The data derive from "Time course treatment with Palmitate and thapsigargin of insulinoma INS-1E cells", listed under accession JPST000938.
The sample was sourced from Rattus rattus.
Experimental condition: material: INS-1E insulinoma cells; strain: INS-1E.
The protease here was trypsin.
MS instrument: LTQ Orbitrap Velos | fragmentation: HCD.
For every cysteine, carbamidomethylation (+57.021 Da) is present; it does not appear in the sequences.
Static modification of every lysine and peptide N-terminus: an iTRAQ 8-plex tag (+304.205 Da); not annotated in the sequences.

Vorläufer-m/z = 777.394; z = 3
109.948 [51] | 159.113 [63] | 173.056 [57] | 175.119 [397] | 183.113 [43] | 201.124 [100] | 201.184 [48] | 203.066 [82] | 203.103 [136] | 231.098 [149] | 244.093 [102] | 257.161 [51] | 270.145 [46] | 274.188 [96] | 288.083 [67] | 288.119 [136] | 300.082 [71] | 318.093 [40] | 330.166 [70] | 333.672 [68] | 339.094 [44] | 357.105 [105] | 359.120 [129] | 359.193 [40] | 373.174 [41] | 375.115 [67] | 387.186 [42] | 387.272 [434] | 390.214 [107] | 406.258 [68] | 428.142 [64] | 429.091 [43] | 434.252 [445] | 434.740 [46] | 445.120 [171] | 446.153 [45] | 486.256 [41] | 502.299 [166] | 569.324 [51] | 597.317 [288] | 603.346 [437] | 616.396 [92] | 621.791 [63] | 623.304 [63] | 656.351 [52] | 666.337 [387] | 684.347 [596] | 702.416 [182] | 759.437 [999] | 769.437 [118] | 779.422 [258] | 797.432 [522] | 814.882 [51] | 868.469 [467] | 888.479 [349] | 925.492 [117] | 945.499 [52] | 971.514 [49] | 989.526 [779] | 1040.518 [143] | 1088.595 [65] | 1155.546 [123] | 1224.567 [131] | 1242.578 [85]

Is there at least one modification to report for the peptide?
No, nothing to report.

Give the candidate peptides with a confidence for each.
EYSIAGDDSVTEGVTDLVR (99%)

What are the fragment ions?
y1+ 175.119, y2+ 274.188, y3+ 387.272, y4+ 502.299, y5+ 603.346, y6+ 702.416, y7+ 759.437, y8+ 888.479, y9+ 989.526, y10+ 1088.595, b1+ 434.252, b2+ 597.317, b3+ 684.347, b4+ 797.432, b5+ 868.469, b6+ 925.492, b7+ 1040.518, b8+ 1155.546, b9+ 1242.578, y2-NH3+ 257.161, y9-H2O+ 971.514, b3-H2O+ 666.337, b4-H2O+ 779.422, b9-H2O+ 1224.567, a1+ 406.258, a2+ 569.324, a3+ 656.351, a4+ 769.437, internal GD 173.056, internal SI-H2O 183.113, internal SI 201.124, internal DS 203.066, internal TE-CO 203.103, internal TE 231.098, internal AGD 244.093, internal GDD 288.083, internal TEG 288.119, internal DDS-H2O 300.082, internal DDS 318.093, internal VTE 330.166, internal AGDD 359.120, internal GVTD 373.174, internal GDDS 375.115, internal VTEG 387.186